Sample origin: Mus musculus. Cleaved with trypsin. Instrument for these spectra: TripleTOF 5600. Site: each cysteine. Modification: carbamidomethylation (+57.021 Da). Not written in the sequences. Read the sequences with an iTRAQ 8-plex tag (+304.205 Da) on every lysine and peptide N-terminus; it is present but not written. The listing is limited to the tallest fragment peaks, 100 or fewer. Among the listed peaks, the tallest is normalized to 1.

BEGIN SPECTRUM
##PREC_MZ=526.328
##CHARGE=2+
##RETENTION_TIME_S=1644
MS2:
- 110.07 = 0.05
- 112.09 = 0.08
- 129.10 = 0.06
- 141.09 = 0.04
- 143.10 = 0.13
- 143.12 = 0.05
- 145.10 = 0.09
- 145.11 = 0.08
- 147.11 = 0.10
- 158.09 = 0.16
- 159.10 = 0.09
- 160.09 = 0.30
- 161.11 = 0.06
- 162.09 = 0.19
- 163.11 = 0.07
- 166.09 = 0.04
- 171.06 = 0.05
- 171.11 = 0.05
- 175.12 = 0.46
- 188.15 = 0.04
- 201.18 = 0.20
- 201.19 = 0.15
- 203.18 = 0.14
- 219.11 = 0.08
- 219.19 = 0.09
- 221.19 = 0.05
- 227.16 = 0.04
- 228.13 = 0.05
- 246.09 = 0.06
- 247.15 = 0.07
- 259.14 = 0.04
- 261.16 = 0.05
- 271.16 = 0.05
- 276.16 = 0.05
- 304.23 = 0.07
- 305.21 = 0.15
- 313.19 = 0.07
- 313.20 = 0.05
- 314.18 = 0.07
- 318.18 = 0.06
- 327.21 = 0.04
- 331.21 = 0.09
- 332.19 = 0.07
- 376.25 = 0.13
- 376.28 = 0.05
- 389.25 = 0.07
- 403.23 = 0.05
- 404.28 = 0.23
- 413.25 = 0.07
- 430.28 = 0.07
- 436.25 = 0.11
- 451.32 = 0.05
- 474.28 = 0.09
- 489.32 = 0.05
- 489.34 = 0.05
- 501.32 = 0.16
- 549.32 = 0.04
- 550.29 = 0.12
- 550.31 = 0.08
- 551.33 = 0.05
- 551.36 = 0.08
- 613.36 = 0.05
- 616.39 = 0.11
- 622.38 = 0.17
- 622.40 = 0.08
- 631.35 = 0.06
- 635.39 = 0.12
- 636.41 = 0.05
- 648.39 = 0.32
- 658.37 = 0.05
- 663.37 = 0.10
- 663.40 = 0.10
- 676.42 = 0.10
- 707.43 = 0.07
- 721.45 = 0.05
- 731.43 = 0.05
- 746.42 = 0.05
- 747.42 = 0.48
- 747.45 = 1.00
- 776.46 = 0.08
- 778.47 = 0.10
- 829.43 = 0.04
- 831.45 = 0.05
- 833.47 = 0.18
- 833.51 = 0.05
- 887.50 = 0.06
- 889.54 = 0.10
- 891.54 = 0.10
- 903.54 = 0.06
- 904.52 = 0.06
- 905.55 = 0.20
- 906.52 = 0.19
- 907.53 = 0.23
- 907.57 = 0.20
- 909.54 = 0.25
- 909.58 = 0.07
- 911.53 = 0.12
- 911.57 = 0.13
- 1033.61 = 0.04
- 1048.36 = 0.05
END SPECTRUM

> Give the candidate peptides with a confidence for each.
VFAVGVR (confident, 99%)

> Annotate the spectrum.
- y_1, 175.12
- y_3, 331.21
- y_4, 430.28
- y_5, 501.32
- y_6, 648.39
- b_1, 404.28
- b_2, 551.36
- b_3, 622.38
- b_4, 721.45
- b_5, 778.47
- y_1-NH3, 158.09
- y_3-NH3, 314.18
- y_4-NH3, 413.25
- y_6-NH3, 631.35
- a_1, 376.28
- imm(R-NH3), 112.09
- cleaved tag, 305.21

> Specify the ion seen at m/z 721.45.
m/z 721.45, ion b_4, the first 4 residues (VFAV), charge 1+.